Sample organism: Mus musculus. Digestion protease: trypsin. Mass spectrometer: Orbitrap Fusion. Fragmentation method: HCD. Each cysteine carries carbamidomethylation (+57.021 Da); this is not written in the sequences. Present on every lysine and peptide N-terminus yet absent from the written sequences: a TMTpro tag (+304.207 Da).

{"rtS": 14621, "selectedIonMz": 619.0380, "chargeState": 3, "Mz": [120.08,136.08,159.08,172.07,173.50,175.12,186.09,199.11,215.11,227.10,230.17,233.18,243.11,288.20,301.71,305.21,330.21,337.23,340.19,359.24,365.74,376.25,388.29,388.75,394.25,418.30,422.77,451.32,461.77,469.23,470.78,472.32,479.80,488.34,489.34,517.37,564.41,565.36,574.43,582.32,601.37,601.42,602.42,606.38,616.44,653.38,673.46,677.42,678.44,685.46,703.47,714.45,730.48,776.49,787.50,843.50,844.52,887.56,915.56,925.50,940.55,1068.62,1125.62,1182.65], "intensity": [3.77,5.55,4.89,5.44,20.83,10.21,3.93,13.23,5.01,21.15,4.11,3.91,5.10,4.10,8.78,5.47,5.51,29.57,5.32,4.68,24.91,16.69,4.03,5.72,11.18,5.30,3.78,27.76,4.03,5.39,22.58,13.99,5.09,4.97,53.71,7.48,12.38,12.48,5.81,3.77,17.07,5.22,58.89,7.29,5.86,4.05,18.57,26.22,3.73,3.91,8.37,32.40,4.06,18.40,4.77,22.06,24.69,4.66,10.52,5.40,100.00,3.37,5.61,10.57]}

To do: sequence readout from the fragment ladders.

A neutral mass of 1854.092 Da follows from the precursor at m/z 619.0380 with charge 3+.

y series, read from the C-terminus, starting from water plus a proton (19.018):
y1 175.12: +156.10 = R
y2 288.20: +113.08 = L/I
y3 359.24: +71.04 = A
y4 472.32: +113.08 = L/I
y5 601.37: +129.05 = E
y6 714.45: +113.08 = L/I
y7 843.50: +129.05 = E
y8 940.55: +97.05 = P
y? 1068.62: +128.07 = maybe Q, or A + G; order not shown
y? 1125.62: +57.00 = G
y? 1182.65: +57.03 = G
Gap from the last y ion to MH+: 672.45 = a gap, left open

For the b series, read from the N-terminus and start from a proton (1.007):
b1 376.25: +375.24 = A with the terminal +304.21
b2 489.34: +113.09 = L/I
b3 602.42: +113.08 = L/I
b4 673.46: +71.04 = A
b5 730.48: +57.02 = G
b6 787.50: +57.02 = G
b7 844.52: +57.02 = G
b8 915.56: +71.04 = A

The matched peptide is ALIAGGGAPEIELALR, calculated mass 1854.090 Da. The ladders do not distinguish L from I.

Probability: 0.99
Annotation:
- 172.07: internal GGG
- 175.12: y1
- 186.09: internal AGG
- 199.11: internal PE-CO
- 227.10: internal PE
- 243.11: internal AGGG
- 288.20: y2
- 305.21: intact tag
- 340.19: internal PEI
- 359.24: y3
- 376.25: b1
- 461.77: y8-H2O²⁺
- 469.23: internal PEIE
- 470.78: y8²⁺
- 472.32: y4
- 489.34: b2
- 574.43: a3
- 582.32: internal PEIEL
- 601.37: y5
- 602.42: b3
- 673.46: b4
- 714.45: y6
- 730.48: b5
- 787.50: b6
- 843.50: y7
- 844.52: b7
- 887.56: a8
- 915.56: b8
- 940.55: y8
- 1068.62: y10
- 1125.62: y11
- 1182.65: y12